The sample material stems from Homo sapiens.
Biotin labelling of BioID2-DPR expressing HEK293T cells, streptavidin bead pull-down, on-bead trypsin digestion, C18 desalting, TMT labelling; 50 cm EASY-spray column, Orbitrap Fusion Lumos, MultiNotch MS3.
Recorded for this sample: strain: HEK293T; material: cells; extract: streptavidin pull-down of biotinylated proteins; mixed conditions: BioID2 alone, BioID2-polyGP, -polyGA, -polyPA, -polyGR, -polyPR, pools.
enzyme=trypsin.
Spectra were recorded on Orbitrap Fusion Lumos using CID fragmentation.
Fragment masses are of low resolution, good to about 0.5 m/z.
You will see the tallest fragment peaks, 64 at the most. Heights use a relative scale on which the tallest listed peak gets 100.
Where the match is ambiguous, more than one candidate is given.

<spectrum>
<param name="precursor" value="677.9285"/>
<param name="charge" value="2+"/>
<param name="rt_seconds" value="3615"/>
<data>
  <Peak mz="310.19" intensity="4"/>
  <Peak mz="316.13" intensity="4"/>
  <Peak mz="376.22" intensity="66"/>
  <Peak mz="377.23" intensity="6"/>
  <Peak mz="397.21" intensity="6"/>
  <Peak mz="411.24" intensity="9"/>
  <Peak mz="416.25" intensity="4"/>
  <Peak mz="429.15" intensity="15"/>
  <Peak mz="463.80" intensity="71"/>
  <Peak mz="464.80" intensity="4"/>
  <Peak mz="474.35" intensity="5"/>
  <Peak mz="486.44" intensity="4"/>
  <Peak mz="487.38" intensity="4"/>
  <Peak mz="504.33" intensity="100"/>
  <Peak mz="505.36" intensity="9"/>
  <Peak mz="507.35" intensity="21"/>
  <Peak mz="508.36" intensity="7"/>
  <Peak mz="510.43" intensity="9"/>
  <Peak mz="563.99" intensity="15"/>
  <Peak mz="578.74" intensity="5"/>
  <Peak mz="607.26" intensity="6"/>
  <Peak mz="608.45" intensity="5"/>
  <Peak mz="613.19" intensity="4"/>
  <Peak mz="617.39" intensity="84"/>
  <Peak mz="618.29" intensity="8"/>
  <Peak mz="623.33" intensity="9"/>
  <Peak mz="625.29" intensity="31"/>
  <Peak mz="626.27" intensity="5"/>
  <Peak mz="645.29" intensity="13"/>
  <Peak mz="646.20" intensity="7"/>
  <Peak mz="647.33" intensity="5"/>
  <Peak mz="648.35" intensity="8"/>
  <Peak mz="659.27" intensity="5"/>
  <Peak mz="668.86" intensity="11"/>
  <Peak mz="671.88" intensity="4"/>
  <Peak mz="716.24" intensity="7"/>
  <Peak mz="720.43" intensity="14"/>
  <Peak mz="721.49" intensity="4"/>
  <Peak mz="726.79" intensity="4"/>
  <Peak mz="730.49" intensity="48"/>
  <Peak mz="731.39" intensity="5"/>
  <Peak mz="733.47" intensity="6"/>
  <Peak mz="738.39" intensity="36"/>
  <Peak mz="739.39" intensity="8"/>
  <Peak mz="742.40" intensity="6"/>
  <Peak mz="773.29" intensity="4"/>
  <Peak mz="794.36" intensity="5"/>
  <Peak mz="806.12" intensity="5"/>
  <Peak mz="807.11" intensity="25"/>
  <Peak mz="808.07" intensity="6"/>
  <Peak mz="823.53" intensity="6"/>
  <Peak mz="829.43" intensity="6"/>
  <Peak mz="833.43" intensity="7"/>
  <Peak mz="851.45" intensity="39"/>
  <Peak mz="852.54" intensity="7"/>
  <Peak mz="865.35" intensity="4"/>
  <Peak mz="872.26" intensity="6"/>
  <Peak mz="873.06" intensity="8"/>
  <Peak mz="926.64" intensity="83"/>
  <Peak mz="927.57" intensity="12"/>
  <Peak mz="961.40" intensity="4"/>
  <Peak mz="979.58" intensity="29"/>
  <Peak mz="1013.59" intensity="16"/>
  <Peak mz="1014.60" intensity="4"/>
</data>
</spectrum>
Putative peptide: IDISPVLLQK(tmt) [0.99]
Mods: a TMT 6/10/11-plex tag on K10
Calculated mass: 1353.8434 Da
Precursor mass error: -0.7 ppm
Explained intensity: 79%
Backbone bonds with an ion: 8 of 9
Taxon: Homo sapiens
Neutral mass: 1353.842 Da
Ions assigned:
ion	m/z
y2	504.33
y3	617.39
y6	926.64
y6^2+	463.80
y1	376.22
y4	730.49
b8	851.45
b7	738.39
b6	625.29
b9	979.58
y7^2+	507.35
y7	1013.59
y8^2+	563.99
b4	429.15
b7-18	720.43
y6 13C	927.57
parent-18^2+	668.86
b4-18	411.24
y2 13C	505.36
y3 13C	618.29
b7 13C	739.39
b8 13C	852.54
b8-18	833.43
y5	829.43
a8	823.53
b6-18	607.26
y1 13C	377.23
b6 13C	626.27
y4 13C	731.39
y7 13C	1014.60
b7-18 13C	721.49